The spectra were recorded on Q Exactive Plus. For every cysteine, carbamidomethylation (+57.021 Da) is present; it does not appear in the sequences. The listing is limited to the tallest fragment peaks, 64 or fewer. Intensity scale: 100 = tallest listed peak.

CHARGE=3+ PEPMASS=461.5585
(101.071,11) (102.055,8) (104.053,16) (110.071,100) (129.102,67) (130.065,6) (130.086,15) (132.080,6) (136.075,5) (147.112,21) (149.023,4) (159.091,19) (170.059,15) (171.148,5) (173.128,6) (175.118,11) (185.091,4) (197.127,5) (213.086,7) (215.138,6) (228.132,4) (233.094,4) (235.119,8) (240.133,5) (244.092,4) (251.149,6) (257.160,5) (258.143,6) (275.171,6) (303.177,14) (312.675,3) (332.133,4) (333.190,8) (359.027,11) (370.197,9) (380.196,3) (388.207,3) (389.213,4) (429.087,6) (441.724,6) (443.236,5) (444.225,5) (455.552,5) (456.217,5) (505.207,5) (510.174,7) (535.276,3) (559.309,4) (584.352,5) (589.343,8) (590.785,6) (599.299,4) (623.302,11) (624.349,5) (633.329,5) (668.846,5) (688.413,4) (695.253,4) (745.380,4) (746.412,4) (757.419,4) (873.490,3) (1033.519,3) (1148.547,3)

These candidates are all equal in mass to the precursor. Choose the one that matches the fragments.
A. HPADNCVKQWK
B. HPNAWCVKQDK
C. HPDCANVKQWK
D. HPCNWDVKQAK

Pick C, HPDCANVKQWK. Number of matched b and y ions: 8 for A, 5 for B, 11 for C and 6 for D.

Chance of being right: 0.99
Labelled peaks:
101.071 → Imm-Q
110.071 → Imm-H
129.102 → y1-H2O
130.086 → y1-NH3
147.112 → y1
159.091 → Imm-W
235.119 → b2
332.133 → b3-H2O
333.190 → y2
443.236 → y3-H2O
444.225 → y3-NH3
455.552 → p-H2O^3
510.174 → b4
589.343 → y4
623.302 → y10^2
688.413 → y5
695.253 → b6
873.490 → y7
1033.519 → y8
1148.547 → y9